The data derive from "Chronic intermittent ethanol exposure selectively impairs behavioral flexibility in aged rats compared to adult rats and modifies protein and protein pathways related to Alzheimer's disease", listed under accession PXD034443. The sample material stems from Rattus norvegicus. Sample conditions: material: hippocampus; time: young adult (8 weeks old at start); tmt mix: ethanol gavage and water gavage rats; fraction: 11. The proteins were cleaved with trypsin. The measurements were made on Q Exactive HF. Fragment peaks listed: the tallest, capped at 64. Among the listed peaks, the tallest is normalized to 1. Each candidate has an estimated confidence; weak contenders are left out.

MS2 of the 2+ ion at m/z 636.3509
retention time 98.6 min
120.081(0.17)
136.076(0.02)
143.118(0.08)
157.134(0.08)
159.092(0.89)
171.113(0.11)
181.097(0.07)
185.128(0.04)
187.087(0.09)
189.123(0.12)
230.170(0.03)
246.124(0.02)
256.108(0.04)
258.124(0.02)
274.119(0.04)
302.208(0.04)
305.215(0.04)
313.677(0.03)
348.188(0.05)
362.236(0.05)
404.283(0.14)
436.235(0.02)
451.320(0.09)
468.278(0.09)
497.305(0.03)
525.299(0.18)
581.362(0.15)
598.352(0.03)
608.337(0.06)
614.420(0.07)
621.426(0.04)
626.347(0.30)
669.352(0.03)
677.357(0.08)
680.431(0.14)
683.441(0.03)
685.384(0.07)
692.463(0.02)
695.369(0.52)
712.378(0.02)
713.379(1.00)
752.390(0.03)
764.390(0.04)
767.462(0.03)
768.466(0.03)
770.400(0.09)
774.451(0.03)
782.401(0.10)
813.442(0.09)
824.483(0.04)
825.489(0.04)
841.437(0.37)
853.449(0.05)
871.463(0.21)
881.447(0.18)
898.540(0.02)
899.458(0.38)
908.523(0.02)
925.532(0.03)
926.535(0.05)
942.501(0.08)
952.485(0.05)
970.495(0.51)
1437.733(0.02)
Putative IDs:
#1 [TMTpro]-GYTSWAIGL - confident, 99%
Chemical formula: C54[13C]7H91N11[15N]2O16 | Calculated mass: 1270.6882 Da | Error: -0.8 ppm | Matched intensity: 67% | Specificity: one end was not made by the enzyme
Fragment ions: 713.379 (b4+) | 159.092 (immonium W) | 695.369 (b4-H2O+) | 970.495 (b6+) | 899.458 (b5+) | 626.347 (b3+) | 871.463 (a5+) | 525.299 (b2+) | 881.447 (b5-H2O+) | 189.123 (y2+) | 171.113 (y2-H2O+) | 157.134 (int(AI-CO)) | 942.501 (a6+) | 685.384 (a4+) | 608.337 (b3-H2O+) | 362.236 (b1+) | 952.485 (b6-H2O+) | 302.208 (y3+) | 274.119 (int(SW)) | 185.128 (int(AI)) | 305.215 (cleaved tag) | 256.108 (int(SW-H2O)) | 598.352 (a3+) | 497.305 (a2+) | 258.124 (int(WA)) | 136.076 (immonium Y) | 246.124 (int(SW-CO))